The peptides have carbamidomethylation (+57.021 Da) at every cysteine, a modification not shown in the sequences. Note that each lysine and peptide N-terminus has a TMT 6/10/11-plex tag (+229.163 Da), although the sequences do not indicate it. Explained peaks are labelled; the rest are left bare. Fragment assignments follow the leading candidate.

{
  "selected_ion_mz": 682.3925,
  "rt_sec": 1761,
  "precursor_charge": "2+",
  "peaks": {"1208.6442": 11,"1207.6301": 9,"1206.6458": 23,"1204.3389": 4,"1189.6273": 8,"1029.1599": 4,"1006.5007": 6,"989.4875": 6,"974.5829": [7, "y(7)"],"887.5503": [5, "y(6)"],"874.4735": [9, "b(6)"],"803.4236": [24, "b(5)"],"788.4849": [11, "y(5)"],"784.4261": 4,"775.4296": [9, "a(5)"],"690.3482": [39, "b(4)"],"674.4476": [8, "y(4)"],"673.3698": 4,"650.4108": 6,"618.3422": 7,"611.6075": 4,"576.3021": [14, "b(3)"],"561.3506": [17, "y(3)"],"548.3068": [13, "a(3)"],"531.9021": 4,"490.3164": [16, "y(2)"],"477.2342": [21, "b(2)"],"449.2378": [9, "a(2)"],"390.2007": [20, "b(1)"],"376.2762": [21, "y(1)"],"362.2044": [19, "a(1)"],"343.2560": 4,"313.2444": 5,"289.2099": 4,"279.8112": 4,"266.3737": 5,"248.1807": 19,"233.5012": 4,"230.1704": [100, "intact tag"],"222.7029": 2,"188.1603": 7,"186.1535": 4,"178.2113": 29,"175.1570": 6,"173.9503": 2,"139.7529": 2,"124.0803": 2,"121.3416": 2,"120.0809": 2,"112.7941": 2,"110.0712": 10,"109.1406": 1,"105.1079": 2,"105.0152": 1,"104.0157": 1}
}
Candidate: CSVNLANK
Confidence: 0.99
Other possibilities: none
Theoretical neutral mass: 1362.7695 Da | Error: +0.7 ppm | Bond coverage: 7 of 7 | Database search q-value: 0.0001 | Residues whose order the peaks leave open: none

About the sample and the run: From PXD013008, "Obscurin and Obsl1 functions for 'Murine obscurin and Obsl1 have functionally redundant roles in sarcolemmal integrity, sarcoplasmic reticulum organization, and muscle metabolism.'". Sample source (organism): Mus musculus. Recorded for this sample: run type: fraction series; material: soleus muscle. Digestion: trypsin. Precursors were fragmented using HCD; instrument: LTQ Orbitrap Elite.